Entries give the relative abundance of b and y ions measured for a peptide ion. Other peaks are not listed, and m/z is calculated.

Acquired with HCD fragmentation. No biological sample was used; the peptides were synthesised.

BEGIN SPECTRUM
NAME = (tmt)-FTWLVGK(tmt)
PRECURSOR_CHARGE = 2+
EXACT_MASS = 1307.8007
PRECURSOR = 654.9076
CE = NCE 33
No.,ProductMz,RelativeIntensity,annotation
1,376.276,35,y1
2,433.297,100,y2
3,478.286,59,b2
4,532.366,94,y3
5,645.450,72,y4
6,664.366,65,b3
7,777.450,66,b4
8,831.529,57,y5
9,876.518,46,b5
10,933.540,9,b6
END SPECTRUM

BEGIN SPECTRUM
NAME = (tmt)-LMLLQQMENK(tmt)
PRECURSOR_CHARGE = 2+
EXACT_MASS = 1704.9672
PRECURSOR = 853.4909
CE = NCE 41
No.,ProductMz,RelativeIntensity,annotation
1,343.254,76,b1
2,376.276,31,y1
3,474.295,100,b2
4,490.319,27,y2
5,587.379,69,b3
6,619.361,16,y3
7,700.463,33,b4
8,750.402,18,y4
9,828.521,22,b5
10,878.460,13,y5
11,956.580,14,b6
12,1006.519,8,y6
13,1087.620,4,b7
14,1119.603,8,y7
15,1216.663,4,b8
16,1232.687,3,y8
17,1330.706,2,b9
18,1363.728,3,y9
END SPECTRUM

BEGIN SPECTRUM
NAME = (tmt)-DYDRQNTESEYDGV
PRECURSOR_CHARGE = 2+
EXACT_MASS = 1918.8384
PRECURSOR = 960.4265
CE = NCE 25
No.,ProductMz,RelativeIntensity,annotation
1,345.197,7,b1
2,453.198,2,y4
3,623.287,11,b3
4,626.294,7,b8++
5,669.273,2,y6
6,669.810,2,b9++
7,734.331,11,b10++
8,779.389,2,b4
9,815.863,10,b11++
10,873.376,100,b12++
11,901.887,9,b13++
12,1021.490,1,b6
13,1251.580,3,b8
14,1297.566,8,y11
15,1467.655,2,b10
16,1575.656,3,y13
END SPECTRUM

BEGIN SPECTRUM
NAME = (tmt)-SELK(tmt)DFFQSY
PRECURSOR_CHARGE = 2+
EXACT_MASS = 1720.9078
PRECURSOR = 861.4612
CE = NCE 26
No.,ProductMz,RelativeIntensity,annotation
1,182.081,2,y1
2,269.113,2,y2
3,317.202,5,b1
4,397.172,4,y3
5,446.245,11,b2
6,516.310,77,b5++
7,559.329,7,b3
8,589.845,17,b6++
9,663.379,33,b7++
10,691.309,4,y5
11,727.408,100,b8++
12,770.924,62,b9++
13,916.587,4,b4
14,1031.614,11,b5
15,1163.593,3,y7
16,1178.682,4,b6
17,1276.677,6,y8
18,1325.751,6,b7
19,1405.720,2,y9
END SPECTRUM

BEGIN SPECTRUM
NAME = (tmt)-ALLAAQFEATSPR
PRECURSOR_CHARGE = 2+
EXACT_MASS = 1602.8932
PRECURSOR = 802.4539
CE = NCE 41
No.,ProductMz,RelativeIntensity,annotation
1,175.119,16,y1
2,272.172,27,y2
3,301.207,100,b1
4,359.204,10,y3
5,414.291,82,b2
6,460.251,6,y4
7,527.375,48,b3
8,531.289,29,y5
9,598.413,46,b4
10,660.331,5,y6
11,669.450,24,b5
12,797.508,25,b6
13,807.400,6,y7
14,935.458,4,y8
15,944.577,4,b7
16,1006.495,8,y9
17,1073.619,5,b8
18,1077.532,13,y10
19,1144.656,1,b9
20,1190.616,8,y11
21,1303.700,7,y12
END SPECTRUM

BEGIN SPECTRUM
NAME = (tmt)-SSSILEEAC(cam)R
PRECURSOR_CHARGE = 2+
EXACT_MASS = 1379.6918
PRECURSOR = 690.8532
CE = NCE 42
No.,ProductMz,RelativeIntensity,annotation
1,175.119,94,y1
2,317.202,35,b1
3,335.150,13,y2
4,404.234,24,b2
5,406.187,62,y3
6,491.266,77,b3
7,535.229,40,y4
8,604.350,100,b4
9,664.272,12,y5
10,717.434,58,b5
11,777.356,16,y6
12,846.477,47,b6
13,890.440,7,y7
14,975.520,26,b7
15,977.472,9,y8
16,1046.557,7,b8
17,1064.504,11,y9
END SPECTRUM

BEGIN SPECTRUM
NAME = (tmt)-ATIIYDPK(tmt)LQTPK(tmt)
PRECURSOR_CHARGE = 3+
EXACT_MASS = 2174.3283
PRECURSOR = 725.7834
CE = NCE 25
No.,ProductMz,RelativeIntensity,annotation
1,301.207,1,b1
2,473.328,2,y2
3,515.339,2,b3
4,574.376,1,y3
5,628.423,2,b4
6,635.418,100,y7++
7,680.916,2,b8++
8,702.435,2,y4
9,737.458,2,b9++
10,774.464,1,y9++
11,801.487,2,b10++
12,815.519,1,y5
13,831.006,2,y10++
14,852.011,3,b11++
15,906.513,30,b6
END SPECTRUM

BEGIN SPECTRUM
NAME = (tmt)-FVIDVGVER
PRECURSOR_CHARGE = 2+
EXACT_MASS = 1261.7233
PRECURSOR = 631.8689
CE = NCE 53
No.,ProductMz,RelativeIntensity,annotation
1,175.119,100,y1
2,304.162,10,y2
3,377.239,92,b1
4,403.230,3,y3
5,460.251,9,y4
6,476.307,52,b2
7,559.320,40,y5
8,589.391,13,b3
9,674.347,3,y6
10,704.418,54,b4
11,787.431,1,y7
12,803.486,3,b5
13,860.508,2,b6
END SPECTRUM